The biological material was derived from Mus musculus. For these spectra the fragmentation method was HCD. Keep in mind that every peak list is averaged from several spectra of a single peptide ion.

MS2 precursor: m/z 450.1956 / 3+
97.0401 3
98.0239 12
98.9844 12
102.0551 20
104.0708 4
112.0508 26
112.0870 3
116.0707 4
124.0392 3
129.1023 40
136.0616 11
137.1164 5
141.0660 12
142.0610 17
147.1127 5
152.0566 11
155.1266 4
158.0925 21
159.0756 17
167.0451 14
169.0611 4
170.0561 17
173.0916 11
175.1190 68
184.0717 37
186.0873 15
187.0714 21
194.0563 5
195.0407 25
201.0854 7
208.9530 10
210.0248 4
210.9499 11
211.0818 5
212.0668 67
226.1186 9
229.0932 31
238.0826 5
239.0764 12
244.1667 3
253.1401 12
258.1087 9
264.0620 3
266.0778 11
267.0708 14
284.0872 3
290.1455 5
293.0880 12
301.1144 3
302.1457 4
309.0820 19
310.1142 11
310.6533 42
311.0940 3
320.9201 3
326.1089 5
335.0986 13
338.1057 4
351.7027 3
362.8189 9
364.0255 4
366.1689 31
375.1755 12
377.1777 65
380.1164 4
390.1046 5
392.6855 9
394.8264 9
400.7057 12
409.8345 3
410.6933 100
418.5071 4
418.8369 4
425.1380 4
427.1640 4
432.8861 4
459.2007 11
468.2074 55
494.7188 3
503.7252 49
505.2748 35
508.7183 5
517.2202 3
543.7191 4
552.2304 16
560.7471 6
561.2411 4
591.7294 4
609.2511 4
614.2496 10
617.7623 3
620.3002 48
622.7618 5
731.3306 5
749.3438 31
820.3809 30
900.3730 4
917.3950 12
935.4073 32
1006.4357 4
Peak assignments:
ion	m/z
y1	175.1190
y2	290.1455
y3	377.1777
y4	505.2748
y4++	253.1401
y5	620.3002
y5++	310.6533
y6	749.3438
y6++	375.1755
y7	820.3809
y7++	410.6933
y8	935.4073
y8++	468.2074
y9	1006.4357
y9++	503.7252
y10++	560.7471
y11++	617.7623
b2	229.0932
y1-NH3	158.0925
y6-H2O	731.3306
y6-H2O++	366.1689
y8-H2O	917.3950
y8-H2O++	459.2007
y9-H2O++	494.7188
y10-NH3++	552.2304
y11-NH3++	609.2511
b2-H2O	211.0818
b2-NH3	212.0668
b3-NH3	326.1089
AD-CO internal	159.0756
AE-CO internal	173.0916
NA internal	186.0873
AD internal	187.0714
AE internal	201.0854
ADA internal	258.1087
NAD internal	301.1144
imm(E)	102.0551
imm(R-NH3)	112.0870
y10++ 13C	561.2411
Interpretation: NNNADAEDKSDR
How sure: 0.99
Mods: none | Chemical formula: C50H81N19O25 | Protein match: Polyglutamine-binding protein 1 (Pqbp1, Q91VJ5) | Organism: Mus musculus